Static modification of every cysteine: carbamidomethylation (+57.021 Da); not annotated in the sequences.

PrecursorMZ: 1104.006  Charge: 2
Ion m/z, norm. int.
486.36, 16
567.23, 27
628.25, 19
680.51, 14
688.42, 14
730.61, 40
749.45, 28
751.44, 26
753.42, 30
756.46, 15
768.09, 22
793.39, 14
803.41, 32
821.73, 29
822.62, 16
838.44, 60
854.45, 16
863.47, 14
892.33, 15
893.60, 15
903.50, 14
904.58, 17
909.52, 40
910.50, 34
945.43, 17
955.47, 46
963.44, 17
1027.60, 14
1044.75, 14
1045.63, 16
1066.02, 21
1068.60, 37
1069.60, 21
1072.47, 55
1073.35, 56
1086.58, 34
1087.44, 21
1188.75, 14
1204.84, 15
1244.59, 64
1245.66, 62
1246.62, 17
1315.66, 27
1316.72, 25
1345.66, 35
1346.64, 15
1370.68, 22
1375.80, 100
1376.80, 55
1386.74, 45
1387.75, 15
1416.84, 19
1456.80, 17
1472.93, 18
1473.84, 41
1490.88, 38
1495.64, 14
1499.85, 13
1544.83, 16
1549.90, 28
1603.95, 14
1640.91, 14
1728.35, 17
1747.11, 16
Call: EVAADTAYAAGDYASALNDYR
Posterior probability: 90%
Modifications: none
Formula: C95H139N25O36
Precursor neutral mass: 2205.997 Da
Marked peaks:
ion	m/z
b5+	486.36
y4+	567.23
y5+	680.51
y6+	751.44
a8+	793.39
b8-H2O+	803.41
y7+	838.44
b9+	892.33
y8+	909.52
b10-H2O+ or y18-H2O++	945.43
b10+	963.44
y9+	1072.47
y11+	1244.59
y11+ isotope	1245.66
y12+	1315.66
y12+ isotope	1316.72
y13+	1386.74
y13+ isotope	1387.75
b15+	1456.80
y14+	1549.90
b17+	1640.91

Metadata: The sample was sourced from Cutibacterium granulosum DSM 20700. The peptides come from proteins digested with trypsin. The instrument was Orbitrap Fusion Lumos, and the fragmentation method was CID. Low-resolution MS/MS; allow 0.5 m/z on fragment masses.